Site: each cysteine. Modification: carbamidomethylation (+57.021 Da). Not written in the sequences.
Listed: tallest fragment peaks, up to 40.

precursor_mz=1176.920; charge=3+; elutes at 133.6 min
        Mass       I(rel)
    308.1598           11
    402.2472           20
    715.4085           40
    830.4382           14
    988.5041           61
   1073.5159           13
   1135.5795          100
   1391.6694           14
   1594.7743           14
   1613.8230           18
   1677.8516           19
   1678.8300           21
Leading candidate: DLYEKPNNVFVAGFIGSPAM(+15.99)NLFSADLAEGGIR [0.90]
Mods: oxidation on M20; Theoretical neutral mass: 3527.7395 Da; Explained intensity: 87%; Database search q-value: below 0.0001; Neutral mass: 3527.738 Da; Residues the ladder does not order: D1-V9, F10-F14, I15-S17, P18-L22, S24-A25, L27-E29, G30-R33
Assignments: 402.2472 -> y4+, 715.4085 -> y7+, 830.4382 -> y8+, 988.5041 -> y10+, 1073.5159 -> b9+, 1135.5795 -> y11+, 1594.7743 -> b14+, 1613.8230 -> y16-CH4SO+, 1677.8516 -> y16+

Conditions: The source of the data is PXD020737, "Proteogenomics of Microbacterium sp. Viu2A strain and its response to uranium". Source species: Microbacterium sp. Conditions of this sample: strain: Viu2A. The digestion used trypsin. Acquisition instrument: Q Exactive HF.